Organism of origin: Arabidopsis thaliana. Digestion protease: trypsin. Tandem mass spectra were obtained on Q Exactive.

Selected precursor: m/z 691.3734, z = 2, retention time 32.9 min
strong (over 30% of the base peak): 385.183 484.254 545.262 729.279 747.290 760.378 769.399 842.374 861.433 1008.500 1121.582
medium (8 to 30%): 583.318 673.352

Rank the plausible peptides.
LFLFTSKPEATQ
Confidence: confident

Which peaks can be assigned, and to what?
545.262 (y5) | 673.352 (y6 +K) | 760.378 (y7 +S) | 861.433 (y8 +T) | 1008.500 (y9 +F) | 1121.582 (y10 +L)

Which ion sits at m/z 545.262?
m/z 545.262 is assigned as y5, that is, the last 5 residues (PEATQ), charge 1+.

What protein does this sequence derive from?
PB1 domain-containing protein (AN1_LOCUS7164, A0A654EQW2), residues 176 to 187; it is shared, with other genes numbering 5.

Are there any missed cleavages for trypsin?
Zero.

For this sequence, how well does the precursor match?
The calculated m/z is 691.3717, so the error is +2.4 ppm.